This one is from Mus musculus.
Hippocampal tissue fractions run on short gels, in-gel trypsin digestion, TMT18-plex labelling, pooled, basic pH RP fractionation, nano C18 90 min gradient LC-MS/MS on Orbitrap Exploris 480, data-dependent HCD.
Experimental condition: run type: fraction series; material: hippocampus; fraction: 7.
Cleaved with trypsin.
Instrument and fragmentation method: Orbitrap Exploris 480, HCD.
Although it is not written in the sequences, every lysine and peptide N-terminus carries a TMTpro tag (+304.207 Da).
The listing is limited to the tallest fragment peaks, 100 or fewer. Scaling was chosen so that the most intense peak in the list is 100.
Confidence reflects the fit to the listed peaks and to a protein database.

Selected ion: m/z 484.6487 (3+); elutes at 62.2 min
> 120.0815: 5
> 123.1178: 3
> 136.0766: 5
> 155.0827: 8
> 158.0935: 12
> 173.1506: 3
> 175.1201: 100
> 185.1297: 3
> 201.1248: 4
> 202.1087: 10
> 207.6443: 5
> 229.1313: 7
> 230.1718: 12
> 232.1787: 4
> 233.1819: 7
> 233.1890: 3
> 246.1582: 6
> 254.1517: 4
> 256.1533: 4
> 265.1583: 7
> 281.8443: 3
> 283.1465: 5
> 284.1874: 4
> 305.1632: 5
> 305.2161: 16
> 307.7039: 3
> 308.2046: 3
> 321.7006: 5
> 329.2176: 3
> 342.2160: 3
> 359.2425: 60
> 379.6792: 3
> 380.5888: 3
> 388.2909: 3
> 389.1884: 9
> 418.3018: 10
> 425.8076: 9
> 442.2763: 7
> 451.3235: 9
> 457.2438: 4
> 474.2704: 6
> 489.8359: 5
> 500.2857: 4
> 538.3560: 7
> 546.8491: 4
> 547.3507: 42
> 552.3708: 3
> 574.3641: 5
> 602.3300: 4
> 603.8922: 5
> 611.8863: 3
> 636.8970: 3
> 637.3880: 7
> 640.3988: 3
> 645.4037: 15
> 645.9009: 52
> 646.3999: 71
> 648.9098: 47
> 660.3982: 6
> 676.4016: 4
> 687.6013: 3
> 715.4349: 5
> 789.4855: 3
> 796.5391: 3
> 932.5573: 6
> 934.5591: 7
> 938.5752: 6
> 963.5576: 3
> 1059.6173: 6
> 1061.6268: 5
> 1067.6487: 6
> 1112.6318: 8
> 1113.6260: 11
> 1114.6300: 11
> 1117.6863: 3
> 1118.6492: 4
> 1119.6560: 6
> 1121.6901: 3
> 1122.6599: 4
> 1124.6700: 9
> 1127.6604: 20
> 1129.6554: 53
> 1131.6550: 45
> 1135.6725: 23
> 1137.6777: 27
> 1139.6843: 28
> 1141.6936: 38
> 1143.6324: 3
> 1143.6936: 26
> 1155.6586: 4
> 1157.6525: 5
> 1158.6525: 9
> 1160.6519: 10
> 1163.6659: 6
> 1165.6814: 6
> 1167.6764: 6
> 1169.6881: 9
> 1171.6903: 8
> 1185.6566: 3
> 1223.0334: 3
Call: LKQDIAR
Estimated probability: 99%
Modifications: only the fixed ones | Molecular formula: C52[13C]14H116N14[15N]4O17 | Calculated mass: 1450.9117 Da | Error: +8.7 ppm | Share of listed intensity explained: 27% | Backbone bonds with an ion: 6 of 6 | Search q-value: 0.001 | Species: Mus musculus | Residues the ladder does not order: none
Peaks accounted for: y1 = 175.1201, y2 = 246.1582, y3 = 359.2425, y4 = 474.2704, y5 = 602.3300, b1 = 418.3018, b2 2+ = 425.8076, b3 2+ = 489.8359, b4 2+ = 547.3507, b5 2+ = 603.8922, y1-NH3 = 158.0935, y2-NH3 = 229.1313, y3-NH3 = 342.2160, y4-NH3 = 457.2438, int(KQD) = 676.4016, int(KQDI) = 789.4855, cleaved tag = 305.2161